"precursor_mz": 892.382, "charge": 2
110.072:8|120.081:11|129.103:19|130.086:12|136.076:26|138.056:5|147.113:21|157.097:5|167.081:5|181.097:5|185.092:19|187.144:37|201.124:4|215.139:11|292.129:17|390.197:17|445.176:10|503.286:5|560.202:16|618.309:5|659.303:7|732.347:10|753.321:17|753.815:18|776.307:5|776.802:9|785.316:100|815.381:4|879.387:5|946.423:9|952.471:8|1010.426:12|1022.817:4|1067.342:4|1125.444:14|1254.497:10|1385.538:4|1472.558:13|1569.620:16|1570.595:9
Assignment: TLPSMEDMM[Oxidation]NDINEK
Certainty: 95%
Other candidates: TLPSMEDM[Oxidation]MNDINEK 5%
These differ only in where the modification sits.
Modifications: oxidation on M9; Bond coverage: 12 of 14; Source protein: Flavin-containing monooxygenase 3 (FMO3, P31513); Residues: 398-412; Organism: Homo sapiens
Peak assignments for the leading candidate:
y(1) 147.113
y(3) 390.197
y(4) 503.286
y(5) 618.309
y(6) 732.347
y(7) 879.387
y(8) 1010.426
y(9) 1125.444
y(10) 1254.497
y(11) 1385.538
y(12) 1472.558
y(13) 1569.620
y(13)++ 785.316
b(2) 215.139
b(6) 659.303
y(1)-H2O 129.103
y(1)-NH3 130.086
y(8)-CH4SO 946.423
y(13)-H2O++ 776.307
y(13)-NH3++ 776.802
a(2) 187.144
internal PS-CO 157.097
internal PS-H2O 167.081
internal PS 185.092
internal PSME 445.176
internal PSMED 560.202

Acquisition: Species of origin: Homo sapiens. Sample conditions: method: Q Exactive, LC-MS/MS. Peptides were fragmented with HCD.